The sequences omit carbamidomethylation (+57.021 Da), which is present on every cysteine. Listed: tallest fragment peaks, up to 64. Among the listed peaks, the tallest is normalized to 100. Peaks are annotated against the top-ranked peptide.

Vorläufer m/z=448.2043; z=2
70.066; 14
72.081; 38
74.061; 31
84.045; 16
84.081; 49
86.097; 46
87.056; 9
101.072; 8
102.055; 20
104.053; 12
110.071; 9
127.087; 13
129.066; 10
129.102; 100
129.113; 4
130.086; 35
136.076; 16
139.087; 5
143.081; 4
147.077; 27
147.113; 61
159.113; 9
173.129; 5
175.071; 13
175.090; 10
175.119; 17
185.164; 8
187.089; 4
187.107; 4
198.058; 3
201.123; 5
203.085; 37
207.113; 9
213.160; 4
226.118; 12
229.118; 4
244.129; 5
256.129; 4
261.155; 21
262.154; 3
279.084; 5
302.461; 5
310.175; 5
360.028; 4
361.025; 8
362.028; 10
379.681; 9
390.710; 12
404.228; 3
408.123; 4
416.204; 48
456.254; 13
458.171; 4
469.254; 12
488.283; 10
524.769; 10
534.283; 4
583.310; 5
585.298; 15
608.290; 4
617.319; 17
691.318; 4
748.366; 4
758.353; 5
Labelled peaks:
147.11 → y1+ +K
261.16 → y2+ +N
488.28 → y4+ +NI
617.32 → y5+ +E
748.37 → y6+ +M
279.08 → b2+ +M[Oxidation]M
408.12 → b3+ +E
129.10 → y1-H2O+
130.09 → y1-NH3+
244.13 → y2-NH3+
458.17 → b4-CH4SO+
416.20 → p-CH4SO++
84.05 → Imm-E-H2O
84.08 → Imm-K-NH3
86.10 → Imm-L/I
87.06 → Imm-N
102.06 → Imm-E
104.05 → Imm-M
Candidate sequences:
  M[Oxidation]MENINK, probability 0.95
Molecular formula: C35H62N10O13S2 | Calculated mass: 894.3939 Da | Matched intensity: 50% | Backbone bonds with an ion: 5 of 6 | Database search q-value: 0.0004 | Measured neutral mass: 894.394 Da | Stretches of unproven order: N4-I5

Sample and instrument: Biological source: Nasonia vitripennis. Peptides were produced with trypsin as the protease. Note that the instrument was Q Exactive HF.